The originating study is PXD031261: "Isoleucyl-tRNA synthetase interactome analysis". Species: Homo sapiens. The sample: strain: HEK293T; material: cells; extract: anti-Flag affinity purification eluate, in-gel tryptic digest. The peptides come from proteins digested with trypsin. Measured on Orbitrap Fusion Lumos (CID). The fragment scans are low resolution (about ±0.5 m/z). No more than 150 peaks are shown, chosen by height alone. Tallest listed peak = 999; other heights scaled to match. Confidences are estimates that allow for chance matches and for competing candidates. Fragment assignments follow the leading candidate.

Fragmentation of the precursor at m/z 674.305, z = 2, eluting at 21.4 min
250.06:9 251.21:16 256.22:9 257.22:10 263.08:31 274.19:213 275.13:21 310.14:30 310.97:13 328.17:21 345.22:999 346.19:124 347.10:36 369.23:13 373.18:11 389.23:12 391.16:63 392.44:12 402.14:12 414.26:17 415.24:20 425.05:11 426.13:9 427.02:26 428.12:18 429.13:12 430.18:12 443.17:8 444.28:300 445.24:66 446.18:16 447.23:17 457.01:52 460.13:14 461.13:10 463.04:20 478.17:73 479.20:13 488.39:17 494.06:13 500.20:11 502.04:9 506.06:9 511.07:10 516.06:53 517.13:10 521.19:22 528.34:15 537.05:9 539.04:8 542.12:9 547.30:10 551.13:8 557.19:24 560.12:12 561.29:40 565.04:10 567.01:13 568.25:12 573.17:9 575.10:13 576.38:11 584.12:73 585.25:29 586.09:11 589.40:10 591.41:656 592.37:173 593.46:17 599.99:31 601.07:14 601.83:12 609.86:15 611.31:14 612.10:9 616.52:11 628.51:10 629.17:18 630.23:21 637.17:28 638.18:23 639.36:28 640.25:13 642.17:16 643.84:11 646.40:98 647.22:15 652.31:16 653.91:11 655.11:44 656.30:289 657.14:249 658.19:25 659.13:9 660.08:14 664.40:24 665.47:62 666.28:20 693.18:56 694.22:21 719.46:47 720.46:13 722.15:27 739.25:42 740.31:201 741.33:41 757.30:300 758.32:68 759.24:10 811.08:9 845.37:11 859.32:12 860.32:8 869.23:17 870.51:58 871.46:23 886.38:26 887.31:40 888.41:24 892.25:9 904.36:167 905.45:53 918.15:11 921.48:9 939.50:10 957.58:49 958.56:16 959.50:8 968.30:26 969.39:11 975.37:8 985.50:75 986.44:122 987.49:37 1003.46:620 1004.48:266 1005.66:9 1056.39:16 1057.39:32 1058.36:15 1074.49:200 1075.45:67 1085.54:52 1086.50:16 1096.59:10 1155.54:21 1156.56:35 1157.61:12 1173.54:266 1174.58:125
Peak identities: 274.19 [y2], 345.22 [y3], 444.28 [y4], 591.41 [y5], 719.46 [y6], 870.51 [y7], 957.58 [y8], 1085.54 [y9], 263.08 [b2], 391.16 [b3], 478.17 [b4], 757.30 [b6], 904.36 [b7], 1003.46 [b8], 1074.49 [b9], 1173.54 [b10], 328.17 [y3-NH3], 739.25 [b6-H2O], 740.31 [b6-NH3], 886.38 [b7-H2O], 887.31 [b7-NH3], 985.50 [b8-H2O], 986.44 [b8-NH3], 1057.39 [b9-NH3], 1155.54 [b10-H2O], 1156.56 [b10-NH3], 445.24 [y4 isotope], 479.20 [b4 isotope], 592.37 [y5 isotope], 720.46 [y6 isotope], 741.33 [b6-NH3 isotope], 758.32 [b6 isotope], 871.46 [y7 isotope], 888.41 [b7-NH3 isotope], 905.45 [b7 isotope], 958.56 [y8 isotope], 987.49 [b8-NH3 isotope], 1004.48 [b8 isotope], 1058.36 [b9-NH3 isotope], 1075.45 [b9 isotope], 1086.50 [y9 isotope], 1157.61 [b10-NH3 isotope], 1174.58 [b10 isotope]
Match: DM[Oxidation]KSC[Trioxidation]QFVAVR, 0.90
Chemical formula: C54H90N16O20S2
Monoisotopic mass: 1346.5959 Da
Explained intensity: 69%
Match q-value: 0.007